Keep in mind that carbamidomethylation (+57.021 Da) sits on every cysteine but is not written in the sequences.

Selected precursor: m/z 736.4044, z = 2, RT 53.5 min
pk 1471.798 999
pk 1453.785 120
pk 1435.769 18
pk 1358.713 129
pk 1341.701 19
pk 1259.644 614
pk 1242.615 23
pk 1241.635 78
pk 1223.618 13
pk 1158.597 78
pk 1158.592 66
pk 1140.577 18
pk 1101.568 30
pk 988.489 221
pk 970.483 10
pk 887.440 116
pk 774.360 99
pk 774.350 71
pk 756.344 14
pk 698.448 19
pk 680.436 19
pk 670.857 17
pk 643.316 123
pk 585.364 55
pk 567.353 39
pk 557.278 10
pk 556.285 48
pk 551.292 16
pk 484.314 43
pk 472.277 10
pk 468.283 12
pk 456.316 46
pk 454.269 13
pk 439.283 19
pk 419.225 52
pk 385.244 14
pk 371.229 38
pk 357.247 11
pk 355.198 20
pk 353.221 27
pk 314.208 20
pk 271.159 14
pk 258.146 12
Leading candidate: IVTGLTLMSHGSQK - very strong, 99%
Mods: none
Bond coverage: 10 of 13
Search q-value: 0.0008
Observed mass: 1470.794 Da
Ions assigned:
258.146,y2-NH3
314.208,b3
353.221,b4-H2O
371.229,b4
385.244,internal GLTL
419.225,y4
456.316,a5
484.314,b5
551.292,y10++
556.285,y5
567.353,b6-H2O
585.364,b6
643.316,y6
670.857,y13-H2O++
680.436,b7-H2O
698.448,b7
756.344,y7-H2O
774.360,y7
887.440,y8
970.483,y9-H2O
988.489,y9
1101.568,y10
1140.577,y11-H2O
1158.592,y11
1241.635,y12-H2O
1242.615,y12-NH3
1259.644,y12
1358.713,y13
1471.798,precursor

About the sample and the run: Digestion enzyme: trypsin. The experiment used timsTOF HT as its mass spectrometer.